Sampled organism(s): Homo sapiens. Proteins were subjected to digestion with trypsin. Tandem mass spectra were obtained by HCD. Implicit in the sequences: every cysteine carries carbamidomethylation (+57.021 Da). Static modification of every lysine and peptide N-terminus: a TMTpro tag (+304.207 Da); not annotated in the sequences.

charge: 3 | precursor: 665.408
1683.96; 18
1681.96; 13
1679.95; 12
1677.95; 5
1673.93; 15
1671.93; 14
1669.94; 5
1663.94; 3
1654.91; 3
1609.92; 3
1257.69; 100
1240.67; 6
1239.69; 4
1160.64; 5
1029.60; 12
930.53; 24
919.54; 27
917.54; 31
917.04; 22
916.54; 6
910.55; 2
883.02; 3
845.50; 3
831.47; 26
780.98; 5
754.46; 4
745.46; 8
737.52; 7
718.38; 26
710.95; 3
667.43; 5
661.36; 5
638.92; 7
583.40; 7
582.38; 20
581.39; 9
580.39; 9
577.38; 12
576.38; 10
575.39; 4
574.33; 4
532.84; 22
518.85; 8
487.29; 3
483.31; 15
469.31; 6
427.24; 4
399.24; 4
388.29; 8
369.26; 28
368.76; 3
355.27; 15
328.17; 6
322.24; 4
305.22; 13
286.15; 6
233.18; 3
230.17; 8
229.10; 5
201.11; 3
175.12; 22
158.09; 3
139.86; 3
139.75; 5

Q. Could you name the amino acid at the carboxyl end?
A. R = arginine.

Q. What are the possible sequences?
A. KPMVVLGSSALQR [secure, 99%]

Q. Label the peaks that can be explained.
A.
  158.09 y1-NH3+
  175.12 y1+
  201.11 PM-CO internal
  229.10 PM internal
  286.15 y2-NH3+
  305.22 cleaved tag
  328.17 PMV internal
  369.26 b1++
  399.24 y3-NH3+
  427.24 PMVV internal
  483.31 b3++
  487.29 y4+
  532.84 b4++
  574.33 y5+
  582.38 b5++
  638.92 b6++
  661.36 y6+
  667.43 b7++
  710.95 b8++
  718.38 y7+
  737.52 b1+
  745.46 b9-H2O++
  754.46 b9++
  780.98 b10-H2O++
  831.47 y8+
  910.55 b12++
  930.53 y9+
  1029.60 y10+
  1160.64 y11+
  1239.69 y12-H2O+
  1240.67 y12-NH3+
  1257.69 y12+

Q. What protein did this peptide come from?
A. NADH-ubiquinone oxidoreductase 75 kDa subunit, mitochondrial (NDUFS1, P28331), residues 471 to 483.

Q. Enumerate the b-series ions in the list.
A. b1, b3, b4, b5, b6, b7, b8, b9 and b12.

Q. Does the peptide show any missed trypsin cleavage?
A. No missed cleavages.

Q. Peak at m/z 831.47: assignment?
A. The peak at m/z 831.47 is assigned to y8+, which represents the last 8 residues (LGSSALQR), charge 1+.